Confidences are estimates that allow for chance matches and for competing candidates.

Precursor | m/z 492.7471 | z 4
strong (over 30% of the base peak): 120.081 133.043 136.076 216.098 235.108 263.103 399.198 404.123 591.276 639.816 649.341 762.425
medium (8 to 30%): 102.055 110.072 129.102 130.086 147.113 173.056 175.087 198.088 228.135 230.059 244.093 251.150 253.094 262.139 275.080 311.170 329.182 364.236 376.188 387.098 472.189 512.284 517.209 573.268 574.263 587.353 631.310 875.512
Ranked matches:
- DFLNTVC[+57.0215]NEIIHLHDK: 99%
Modified residues: carbamidomethylation on C7; Theoretical neutral mass: 1966.9571 Da; Backbone bonds with an ion: 11 of 15; Neutral mass: 1966.959 Da; Order not shown by the fragments: D1-F2, N4-T5, C7-E9
Fragment matches: immonium E at 102.06; immonium H at 110.07; immonium F at 120.08; y1-H2O at 129.10; y1-NH3 at 130.09; immonium C(cam) at 133.04; y1 at 147.11; internal-NT-H2O at 198.09; internal-NT at 216.10; internal-LN at 228.14; a2 at 235.11; internal-NE at 244.09; internal-IH at 251.15; internal-HD at 253.09; y2 at 262.14; b2 at 263.10; internal-C[+57.0215]N at 275.08; internal-LNT-H2O at 311.17; internal-LNT at 329.18; internal-IIH at 364.24; b3 at 376.19; y3 at 399.20; internal-C[+57.0215]NE at 404.12; y4 at 512.28; internal-C[+57.0215]NEI at 517.21; b5-H2O at 573.27; b5 at 591.28; y10++ at 639.82; y5 at 649.34; y6 at 762.43; y7 at 875.51

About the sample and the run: Cleaved with trypsin. MS/MS acquired on Q Exactive.